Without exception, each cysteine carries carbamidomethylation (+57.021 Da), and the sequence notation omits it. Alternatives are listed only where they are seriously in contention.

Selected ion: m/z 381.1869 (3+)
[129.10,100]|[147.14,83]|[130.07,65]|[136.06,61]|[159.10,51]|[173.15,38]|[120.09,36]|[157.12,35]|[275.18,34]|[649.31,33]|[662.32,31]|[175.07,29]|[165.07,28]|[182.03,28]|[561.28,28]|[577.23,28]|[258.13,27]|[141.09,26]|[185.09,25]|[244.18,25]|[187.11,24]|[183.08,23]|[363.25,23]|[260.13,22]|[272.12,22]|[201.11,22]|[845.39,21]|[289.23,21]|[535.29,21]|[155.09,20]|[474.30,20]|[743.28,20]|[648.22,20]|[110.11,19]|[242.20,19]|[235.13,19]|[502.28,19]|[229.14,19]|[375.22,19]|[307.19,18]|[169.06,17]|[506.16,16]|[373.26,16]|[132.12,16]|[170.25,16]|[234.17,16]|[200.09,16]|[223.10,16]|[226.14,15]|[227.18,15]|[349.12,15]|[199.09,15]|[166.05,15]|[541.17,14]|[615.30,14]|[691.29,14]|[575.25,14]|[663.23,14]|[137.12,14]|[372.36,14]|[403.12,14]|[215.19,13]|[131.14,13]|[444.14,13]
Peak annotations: 110.11 [imm H]; 129.10 [y1-H2O]; 147.14 [y1]; 159.10 [imm W]; 272.12 [a2]; 307.19 [y2]; 372.36 [y6++]; 444.14 [y3]; 541.17 [y4]; 743.28 [y6]
Suggested sequence: IWVDSPHCK
Confidence: strong, 90%
PTMs: only the fixed ones; Theoretical neutral mass: 1140.5386 Da; Bond coverage: 5 of 8; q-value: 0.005; Source protein: Integrator complex subunit 1 (INTS1, Q8N201); Residues: 239-247

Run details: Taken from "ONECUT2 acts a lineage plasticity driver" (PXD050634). Source organism: Homo sapiens. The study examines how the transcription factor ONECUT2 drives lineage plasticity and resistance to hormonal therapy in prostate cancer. The sample: treatment: Myc-Trap pull-down (bait ONECUT2-myc); extract: Myc-Trap immunoprecipitate, in-gel tryptic digest. Digested with trypsin. Recorded on Orbitrap Fusion Lumos. Fragment m/z values are accurate only to about 0.5.